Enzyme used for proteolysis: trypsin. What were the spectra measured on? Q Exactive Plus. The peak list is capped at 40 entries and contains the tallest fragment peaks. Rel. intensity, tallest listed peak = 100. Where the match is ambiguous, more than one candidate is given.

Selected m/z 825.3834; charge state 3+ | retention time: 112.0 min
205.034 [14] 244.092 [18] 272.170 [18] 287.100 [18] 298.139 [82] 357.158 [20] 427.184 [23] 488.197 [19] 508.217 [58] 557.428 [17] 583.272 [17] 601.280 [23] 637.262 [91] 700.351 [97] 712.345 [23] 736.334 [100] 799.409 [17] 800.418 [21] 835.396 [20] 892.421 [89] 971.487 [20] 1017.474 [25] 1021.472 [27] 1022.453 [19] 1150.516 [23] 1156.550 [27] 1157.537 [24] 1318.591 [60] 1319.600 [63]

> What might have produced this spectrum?
C[Carbamidomethyl]PVMLVVGDNAPAEEGVVEC[Carbamidomethyl]NSK
Match probability: 99%

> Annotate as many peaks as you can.
287.10 internal-GDN
298.14 internal-PAE
357.16 b(3)+
427.18 internal-PAEE
488.20 b(4)+
508.22 y(4)+
583.27 b(5)-H2O+
601.28 b(5)+
637.26 y(5)+
700.35 b(6)+
736.33 y(6)+
799.41 b(7)+
835.40 y(7)+
892.42 y(8)+
971.49 b(9)+
1021.47 y(9)+
1150.52 y(10)+
1156.55 b(11)+
1157.54 y(22)++
1318.59 y(12)+
1319.60 y(12)+ iso1

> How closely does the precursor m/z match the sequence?
Expected m/z 825.3835; deviation -0.1 ppm.

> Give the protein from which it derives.
Protein NDRG4 (Ndrg4, Q8BTG7), residues 227 to 249.